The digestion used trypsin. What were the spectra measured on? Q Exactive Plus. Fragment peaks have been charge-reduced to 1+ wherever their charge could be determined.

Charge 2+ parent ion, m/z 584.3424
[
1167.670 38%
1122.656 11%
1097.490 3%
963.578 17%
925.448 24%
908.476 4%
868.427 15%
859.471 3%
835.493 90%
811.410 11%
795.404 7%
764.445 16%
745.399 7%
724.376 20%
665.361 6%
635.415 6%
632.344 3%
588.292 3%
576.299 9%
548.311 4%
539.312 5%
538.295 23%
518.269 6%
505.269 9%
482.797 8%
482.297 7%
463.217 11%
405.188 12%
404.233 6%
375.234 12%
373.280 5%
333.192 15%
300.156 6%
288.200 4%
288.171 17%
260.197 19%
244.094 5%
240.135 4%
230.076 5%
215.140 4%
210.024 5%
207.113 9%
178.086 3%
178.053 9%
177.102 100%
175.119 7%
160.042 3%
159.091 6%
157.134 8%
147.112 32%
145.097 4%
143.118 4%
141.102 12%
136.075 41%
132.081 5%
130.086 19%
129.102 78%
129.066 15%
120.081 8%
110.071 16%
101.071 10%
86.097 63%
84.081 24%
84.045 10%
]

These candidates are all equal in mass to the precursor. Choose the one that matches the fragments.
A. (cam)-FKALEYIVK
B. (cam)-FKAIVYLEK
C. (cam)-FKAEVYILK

(C)

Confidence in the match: 85%
Explained peaks: {"immonium E-H2O": 84.045, "immonium K-NH3": 84.081, "immonium L/I": 86.097, "immonium F": 120.081, "y1-H2O": 129.102, "y1-NH3": 130.086, "immonium Y": 136.075, "y1": 147.112, "a1": 177.102, "y2": 260.197, "int(AEV)": 300.156, "b2": 333.192, "y3": 373.280, "b3": 404.233, "int(AEVY)": 463.217, "y8++": 482.297, "y8++ iso1": 482.797, "int(EVYI)": 505.269, "b5": 632.344, "y5": 635.415, "y6": 764.445, "b6": 795.404, "y7": 835.493, "b7": 908.476, "y8": 963.578, "prec": 1167.670}